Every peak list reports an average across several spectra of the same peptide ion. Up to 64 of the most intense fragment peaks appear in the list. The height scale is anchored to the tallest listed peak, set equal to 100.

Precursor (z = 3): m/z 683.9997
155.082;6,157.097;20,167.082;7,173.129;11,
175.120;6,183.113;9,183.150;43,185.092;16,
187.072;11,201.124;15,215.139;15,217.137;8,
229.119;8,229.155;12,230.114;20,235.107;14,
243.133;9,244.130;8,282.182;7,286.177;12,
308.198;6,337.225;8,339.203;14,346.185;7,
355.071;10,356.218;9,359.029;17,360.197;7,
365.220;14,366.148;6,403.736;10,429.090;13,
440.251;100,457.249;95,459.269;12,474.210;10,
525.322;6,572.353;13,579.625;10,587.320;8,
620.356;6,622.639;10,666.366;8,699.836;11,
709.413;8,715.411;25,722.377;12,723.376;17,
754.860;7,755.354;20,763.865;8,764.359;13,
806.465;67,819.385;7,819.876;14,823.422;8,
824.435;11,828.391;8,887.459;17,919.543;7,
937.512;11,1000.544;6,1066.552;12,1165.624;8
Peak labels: 157.10 = a2 | 167.08 = b2-H2O | 175.12 = y1 | 185.09 = b2 | 339.20 = PIQ internal | 346.19 = y3 | 403.74 = y7^2+ | 459.27 = y4 | 572.35 = y5 | 622.64 = y14^3+ | 709.41 = y6 | 723.38 = b7 | 755.35 = y11-H2O^2+ | 764.36 = y11^2+ | 806.47 = y7 | 819.39 = y12-H2O^2+ | 819.88 = y12-NH3^2+ | 828.39 = y12^2+ | 919.54 = y8
Interpretation: PSPIQAEC[Glutathione]IPHLLNGR
Est. probability: 0.99
Monoisotopic mass: 2048.9772 Da | Matched intensity: 29% | Backbone bonds with an ion: 11 of 15 | Protein: ATP-dependent RNA helicase DeaD (deaD, P0A9P6) | Residues: 29-44 | Stretches of unproven order: P1-S2, P3-I4, A6-E7, N14-G15

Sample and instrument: The origin of the sample is Escherichia coli. The fragments were produced by HCD.